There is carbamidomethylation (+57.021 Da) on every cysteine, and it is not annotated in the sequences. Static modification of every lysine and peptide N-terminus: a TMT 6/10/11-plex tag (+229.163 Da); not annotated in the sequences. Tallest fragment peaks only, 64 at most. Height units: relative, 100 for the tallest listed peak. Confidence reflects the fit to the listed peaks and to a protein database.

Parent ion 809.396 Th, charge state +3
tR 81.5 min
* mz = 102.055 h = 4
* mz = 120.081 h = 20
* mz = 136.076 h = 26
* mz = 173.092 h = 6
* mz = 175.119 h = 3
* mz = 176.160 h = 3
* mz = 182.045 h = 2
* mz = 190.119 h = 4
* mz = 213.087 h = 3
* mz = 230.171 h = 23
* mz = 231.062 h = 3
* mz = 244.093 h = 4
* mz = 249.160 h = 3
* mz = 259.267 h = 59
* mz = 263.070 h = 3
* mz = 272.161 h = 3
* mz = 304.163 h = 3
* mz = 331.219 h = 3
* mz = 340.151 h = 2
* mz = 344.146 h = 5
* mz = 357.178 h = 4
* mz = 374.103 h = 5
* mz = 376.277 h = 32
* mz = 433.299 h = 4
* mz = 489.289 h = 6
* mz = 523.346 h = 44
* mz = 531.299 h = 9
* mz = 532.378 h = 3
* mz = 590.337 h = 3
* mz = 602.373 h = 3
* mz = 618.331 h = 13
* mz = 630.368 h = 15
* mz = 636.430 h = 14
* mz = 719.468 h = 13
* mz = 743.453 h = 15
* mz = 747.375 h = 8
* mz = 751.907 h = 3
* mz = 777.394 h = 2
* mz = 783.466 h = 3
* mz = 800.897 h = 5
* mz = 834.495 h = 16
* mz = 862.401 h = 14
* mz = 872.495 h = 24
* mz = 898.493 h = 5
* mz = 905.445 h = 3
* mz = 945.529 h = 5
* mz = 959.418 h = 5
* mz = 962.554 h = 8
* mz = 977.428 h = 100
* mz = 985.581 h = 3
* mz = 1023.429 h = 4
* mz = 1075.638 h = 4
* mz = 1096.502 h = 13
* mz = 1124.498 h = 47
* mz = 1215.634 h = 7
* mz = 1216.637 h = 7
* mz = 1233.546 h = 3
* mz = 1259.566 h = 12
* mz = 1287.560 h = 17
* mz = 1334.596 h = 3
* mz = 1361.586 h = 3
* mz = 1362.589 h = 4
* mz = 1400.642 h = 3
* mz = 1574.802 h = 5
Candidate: TGTEEDDFYLQDM[+15.9949]IFK - 99%
Modified residues: oxidation on M13 | Formula: C103[13C]8H166N20[15N]2O36S | Share of listed intensity explained: 67% | Bonds covered: 14 of 15 | Species: Bacillus subtilis | Measured neutral mass: 2425.166 Da | Order not fixed by the main ion series: G2-T3
Annotation:
imm E 102.055
imm F 120.081
imm Y 136.076
cleaved tag 230.171
internal DD 231.062
internal QD 244.093
internal DM[+15.9949] 263.070
b1 331.219
internal LQD 357.178
y1 376.277
b3 489.289
y2 523.346
a4 590.337
b4 618.331
y3 636.430
y4-64 719.468
b5 747.375
y4 783.466
y5-64 834.495
b6 862.401
y5 898.493
b7-18 959.418
y6-64 962.554
b7 977.428
y7-64 1075.638
a8 1096.502
b8 1124.498
a9 1259.566
b9 1287.560
b10 1400.642

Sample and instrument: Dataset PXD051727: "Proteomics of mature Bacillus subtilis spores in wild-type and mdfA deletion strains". The material is from Bacillus subtilis PY79. Sample conditions: strain: PY79; material: mature spores; extract: high pH reversed-phase peptide fraction; fraction: 1. The peptides result from digestion with trypsin. The experiment used Orbitrap Fusion as its mass spectrometer.